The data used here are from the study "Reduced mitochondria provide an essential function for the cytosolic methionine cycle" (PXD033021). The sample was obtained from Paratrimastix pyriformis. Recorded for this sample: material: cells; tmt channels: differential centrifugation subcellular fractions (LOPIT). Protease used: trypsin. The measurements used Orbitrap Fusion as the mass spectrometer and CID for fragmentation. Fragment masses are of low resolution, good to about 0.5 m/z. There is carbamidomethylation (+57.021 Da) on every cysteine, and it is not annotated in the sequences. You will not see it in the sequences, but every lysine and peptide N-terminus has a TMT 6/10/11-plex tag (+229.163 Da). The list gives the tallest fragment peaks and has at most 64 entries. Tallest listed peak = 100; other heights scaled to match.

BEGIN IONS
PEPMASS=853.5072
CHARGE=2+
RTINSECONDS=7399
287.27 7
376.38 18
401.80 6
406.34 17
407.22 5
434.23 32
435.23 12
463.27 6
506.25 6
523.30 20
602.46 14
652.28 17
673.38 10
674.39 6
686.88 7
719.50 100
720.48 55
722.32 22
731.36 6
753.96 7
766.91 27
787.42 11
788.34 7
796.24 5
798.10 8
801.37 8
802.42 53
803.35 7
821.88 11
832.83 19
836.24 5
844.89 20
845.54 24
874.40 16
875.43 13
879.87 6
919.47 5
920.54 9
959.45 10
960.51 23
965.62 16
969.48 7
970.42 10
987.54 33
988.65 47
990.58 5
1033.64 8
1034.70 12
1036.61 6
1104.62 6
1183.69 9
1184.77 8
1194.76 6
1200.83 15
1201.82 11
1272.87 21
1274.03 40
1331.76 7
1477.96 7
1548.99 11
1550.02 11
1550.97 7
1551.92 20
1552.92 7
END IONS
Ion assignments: b1 at 287.27 | y1 at 376.38 | a2 at 406.34 | b2 at 434.23 | b2 iso1 at 435.23 | y2-NH3 at 506.25 | y2 at 523.30 | b4 at 602.46 | b5 at 673.38 | y4 at 719.50 | y4 iso1 at 720.48 | b6 at 787.42 | b6 iso1 at 788.34 | y5 at 832.83 | b7 at 874.40 | y6 at 919.47 | b8-H2O at 969.48 | b8-NH3 at 970.42 | b8 at 987.54 | y7 at 1033.64 | y8 at 1104.62 | b10 at 1183.69 | b10 iso1 at 1184.77 | y10 at 1272.87
Assignment: GFPAANSIPVFK (prob. 99%)
Theoretical neutral mass: 1704.9969 Da; Precursor mass error: +1.7 ppm; Share of listed intensity explained: 46%; Bond coverage: 9 of 11; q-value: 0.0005; Protein: dihydropyrimidine dehydrogenase (NADP(+)) (PAPYR_2780, A0ABQ8UP25); Location: 278-289; Taxon: Paratrimastix pyriformis; Measured neutral mass: 1705.000 Da; Specificity: one end was not made by the enzyme